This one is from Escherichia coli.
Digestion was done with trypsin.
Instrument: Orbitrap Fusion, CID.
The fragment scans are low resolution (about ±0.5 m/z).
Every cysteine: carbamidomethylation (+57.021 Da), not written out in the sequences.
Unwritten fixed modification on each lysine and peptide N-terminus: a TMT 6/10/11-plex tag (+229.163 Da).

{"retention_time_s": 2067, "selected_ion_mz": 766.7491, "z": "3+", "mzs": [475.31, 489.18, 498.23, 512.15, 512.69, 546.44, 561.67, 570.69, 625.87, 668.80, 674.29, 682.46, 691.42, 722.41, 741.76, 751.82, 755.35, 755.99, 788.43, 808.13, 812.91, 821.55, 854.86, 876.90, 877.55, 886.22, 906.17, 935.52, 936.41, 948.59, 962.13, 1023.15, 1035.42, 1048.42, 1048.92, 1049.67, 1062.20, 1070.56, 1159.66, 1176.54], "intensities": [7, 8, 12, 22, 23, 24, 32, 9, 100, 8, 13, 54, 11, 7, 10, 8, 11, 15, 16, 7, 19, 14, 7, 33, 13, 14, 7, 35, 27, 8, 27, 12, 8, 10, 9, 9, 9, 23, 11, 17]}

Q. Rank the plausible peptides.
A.
1. PMNCPGHVQIFNQGLK (almost certain)

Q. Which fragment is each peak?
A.
625.87 b9^2+
682.46 b10^2+
935.52 y6
876.90 b13^2+
561.67 b8^2+
962.13 b15^2+
546.44 y3
512.15 b7^2+
812.91 b12^2+
1176.54 y8
788.43 y5
755.99 b11^2+
886.22 b6
674.29 y4
1023.15 b7
1048.42 y7
489.18 y2
854.86 y13-18^2+

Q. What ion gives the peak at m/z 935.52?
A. It is y6 at m/z 935.52: the last 6 residues (FNQGLK), charge 1+.